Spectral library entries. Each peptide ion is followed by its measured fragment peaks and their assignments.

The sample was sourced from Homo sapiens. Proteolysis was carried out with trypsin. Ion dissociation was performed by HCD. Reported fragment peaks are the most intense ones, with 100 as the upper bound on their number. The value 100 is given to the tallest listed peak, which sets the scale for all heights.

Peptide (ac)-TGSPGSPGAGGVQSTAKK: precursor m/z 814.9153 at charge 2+
116.071	3	a1
117.066	5	internal-GS-CO
126.055	7	?
127.087	4	internal-PG-CO
129.103	31	y1-H2O
130.087	5	y1-NH3
132.817	3	?
140.808	3	?
144.066	7	b1
144.570	3	?
145.063	4	internal-GS
147.113	7	y1
155.082	33	internal-PG
162.165	3	?
183.077	30	b2-H2O
185.093	5	internal-SP
196.108	4	?
198.085	3	?
200.140	3	internal-AK
214.119	45	internal-GGV
224.104	13	internal-GSP-H2O
239.063	4	?
242.114	97	internal-GSP
260.125	32	a3
270.109	7	b3-H2O
275.208	6	y2
288.119	40	b3
291.150	3	?
299.062	4	?
339.165	5	internal-PGSP
340.509	3	?
353.537	4	?
355.067	4	?
367.163	4	b4-H2O
368.160	4	?
386.169	4	?
493.757	4	?
534.323	6	y5
536.894	4	?
550.808	53	y12^2
585.309	4	?
645.342	4	?
662.364	7	?
662.850	6	y15-NH3^2
671.360	53	y15^2
671.762	4	?
797.405	5	?
818.467	5	y8
875.496	25	y9
946.533	16	y10
954.499	7	?
972.519	6	?
1003.546	14	y11
1083.589	4	y12-NH3
1100.608	100	y12
1102.600	5	?
1244.652	7	y14
1341.720	31	y15
1342.700	15	?
Confidence in the match: 0.99

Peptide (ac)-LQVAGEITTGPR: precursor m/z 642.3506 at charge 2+
101.071	53	Imm-Q
102.055	7	Imm-E
104.053	4	?
115.021	3	?
115.087	4	?
116.071	5	?
120.081	46	?
122.110	4	?
128.107	30	a1
129.102	14	?
130.086	5	?
133.043	12	?
136.076	27	?
143.118	4	?
145.061	24	?
147.113	15	?
156.102	51	b1
157.061	5	?
159.092	5	?
160.042	5	?
169.097	3	?
173.129	6	?
175.106	4	?
175.120	32	y1
183.113	12	?
183.149	7	?
184.073	18	?
187.109	4	?
189.086	3	?
200.139	4	internal-QV-CO
210.125	4	?
215.139	21	internal-IT
228.135	7	internal-QV
229.143	4	?
230.114	5	?
241.245	3	?
243.133	6	internal-EI
246.156	12	?
255.146	5	y2-NH3
255.171	6	?
256.129	5	internal-TGP
256.166	5	a2
272.170	5	y2
284.160	100	b2
297.083	5	?
299.172	5	internal-QVA
307.143	4	?
308.162	4	?
314.133	34	?
321.058	11	?
323.132	4	?
326.115	4	?
329.193	15	y3
335.136	6	?
347.202	5	?
383.227	34	b3
418.228	21	?
420.121	6	?
427.222	5	?
430.237	4	y4
446.237	4	?
471.295	4	?
483.235	4	?
489.269	5	?
492.582	4	?
508.262	5	?
531.289	14	y5
557.340	5	?
588.325	3	?
644.375	25	y6
654.388	21	?
699.396	21	?
702.308	4	?
741.424	19	?
743.439	12	?
773.407	6	y7
830.440	70	y8
846.464	4	?
853.410	4	?
856.451	20	?
862.428	4	?
901.475	69	y9
913.473	5	?
1000.553	28	y10
1001.534	12	?
1037.440	4	?
Confidence in the match: 0.99

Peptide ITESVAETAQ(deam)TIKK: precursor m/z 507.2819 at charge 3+
125.108	5	?
126.056	5	?
129.103	53	y1-H2O
130.087	13	y1-NH3
140.071	14	?
142.124	67	?
145.098	5	internal-TA-CO
147.114	20	y1
152.108	14	?
155.082	5	internal-TA-H2O
159.114	34	internal-SV-CO
168.067	9	?
169.135	8	?
171.078	8	?
171.114	8	internal-VA
173.093	17	internal-TA
181.062	10	?
185.093	9	?
187.109	21	internal-SV
187.145	71	a2
195.077	6	?
197.130	23	b2-H2O
199.073	24	internal-ES-H2O
201.088	26	internal-AE
203.104	38	internal-TE-CO
213.088	19	internal-TE-H2O
215.140	33	b2
217.083	9	internal-ES
231.099	54	internal-TE
240.136	5	internal-SVA-H2O
241.083	5	?
242.188	11	internal-IK
252.136	15	?
257.199	11	y2-H2O
258.146	9	internal-SVA
266.115	5	?
270.146	5	?
275.209	36	y2
280.131	13	?
282.110	6	?
284.126	20	internal-AET-H2O
298.142	32	internal-ESV-H2O
300.121	49	internal-TES-H2O
302.136	19	internal-AET
310.105	6	?
316.152	6	internal-ESV
318.131	24	internal-TES
326.172	7	b3-H2O
328.118	6	?
341.185	8	?
369.178	15	?
371.195	9	?
381.179	8	?
385.173	9	?
388.294	13	y3
395.738	6	y7^2
397.213	7	?
399.190	18	?
403.185	6	internal-TAQ(deam)T
451.257	9	y8-H2O^2
452.216	9	?
470.224	9	?
480.253	6	?
486.774	7	y9-H2O^2
489.343	34	y4
494.262	5	?
495.781	14	y9^2
496.207	6	?
498.267	9	?
512.273	6	b5-H2O
514.216	7	?
545.316	8	y10^2
583.313	6	b6-H2O
585.252	8	?
588.832	16	y11^2
599.269	5	?
600.374	11	y5-H2O
603.264	4	?
618.387	27	y5
627.302	6	?
635.347	5	?
644.347	10	y12-H2O^2
653.360	5	?
680.328	5	?
689.424	38	y6
698.341	11	?
703.876	9	y13^2
716.352	5	?
772.465	7	y7-H2O
789.489	8	?
790.472	80	y7
901.504	19	y8-H2O
918.534	6	?
919.515	52	y8
954.534	6	?
972.540	16	y9-H2O
989.569	13	?
990.554	100	y9
1089.620	14	y10
1176.654	25	y11
Confidence in the match: 0.99